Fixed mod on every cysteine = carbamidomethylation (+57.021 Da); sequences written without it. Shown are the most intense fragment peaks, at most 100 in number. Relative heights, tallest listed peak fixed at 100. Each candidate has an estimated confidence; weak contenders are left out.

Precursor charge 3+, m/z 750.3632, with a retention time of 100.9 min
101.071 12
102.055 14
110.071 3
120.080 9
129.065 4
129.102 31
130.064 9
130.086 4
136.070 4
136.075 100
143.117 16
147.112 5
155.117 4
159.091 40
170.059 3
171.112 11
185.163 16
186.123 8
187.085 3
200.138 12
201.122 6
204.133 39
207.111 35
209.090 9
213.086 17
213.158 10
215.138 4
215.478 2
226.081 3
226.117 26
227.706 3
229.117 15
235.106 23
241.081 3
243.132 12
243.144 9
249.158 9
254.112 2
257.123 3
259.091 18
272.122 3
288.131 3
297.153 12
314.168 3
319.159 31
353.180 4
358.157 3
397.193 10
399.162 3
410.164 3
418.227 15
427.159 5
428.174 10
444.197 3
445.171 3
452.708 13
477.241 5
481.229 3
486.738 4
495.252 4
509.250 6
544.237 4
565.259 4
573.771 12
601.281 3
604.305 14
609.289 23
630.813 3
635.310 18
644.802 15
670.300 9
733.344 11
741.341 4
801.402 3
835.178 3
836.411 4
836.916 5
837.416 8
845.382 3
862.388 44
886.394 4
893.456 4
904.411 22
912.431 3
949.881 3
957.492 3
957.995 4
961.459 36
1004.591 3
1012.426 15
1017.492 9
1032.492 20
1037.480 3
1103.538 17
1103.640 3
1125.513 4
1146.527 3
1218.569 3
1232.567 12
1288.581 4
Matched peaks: y1 at 147.112, y2 at 204.133, y3 at 319.159, y4 at 418.227, y5 at 604.305, y6 at 733.344, y7 at 862.388, y8 at 961.459, y8++ at 481.229, y9 at 1032.492, y10 at 1103.538, y11 at 1232.567, b2 at 235.106, b4 at 477.241, b8 at 904.411, b8++ at 452.708, b9 at 1017.492, b9++ at 509.250, b10 at 1146.527, b10++ at 573.771, b11++ at 609.289, b12++ at 644.802, y1-H2O at 129.102, y1-NH3 at 130.086, y2-H2O at 186.123, b8-H2O at 886.394, b8-NH3++ at 444.197, b10-NH3++ at 565.259, a2 at 207.111, AV-CO internal at 143.117, AV internal at 171.112, VE-CO internal at 201.122, PD internal at 213.086, LE-CO internal at 215.138, VE internal at 229.117, EE-H2O internal at 241.081, LE internal at 243.132, NK internal at 243.144, EAA-H2O internal at 254.112, EE internal at 259.091, EAA internal at 272.122, LEA internal at 314.168, VEE internal at 358.157, EEW-H2O internal at 427.159, PDSQ internal at 428.174, EEW internal at 445.171, VEEW internal at 544.237, PDSQLE internal at 670.300, Imm-Q at 101.071, Imm-E at 102.055, Imm-Y at 136.075, Imm-W at 159.091
Proposed peptides:
1. YANKPDSQLEAAVEEWVN[Deamidated]GK | 0.99
Modifications: deamidation on N18 | Calculated mass: 2248.0648 Da | Error: +1.3 ppm | Share of listed intensity explained: 74% | Cleavages seen: 14 of 19 | Precursor neutral mass: 2248.068 Da | Order not shown by the fragments: Y1-A2, N3-K4, P5-Q8

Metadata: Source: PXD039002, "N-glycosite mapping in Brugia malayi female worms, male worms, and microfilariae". The sample was taken from Brugia malayi. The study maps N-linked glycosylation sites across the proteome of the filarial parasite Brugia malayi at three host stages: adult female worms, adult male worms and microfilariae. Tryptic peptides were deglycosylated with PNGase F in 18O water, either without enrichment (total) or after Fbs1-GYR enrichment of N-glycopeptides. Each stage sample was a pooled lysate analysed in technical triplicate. Recorded for this sample: material: whole worms; time: adult female; treatment: PNGase F deglycosylation in 18O water; extract: total tryptic peptides (no enrichment). The protein sample was treated with trypsin for digestion. The instrument was Q Exactive, and the fragmentation method was HCD.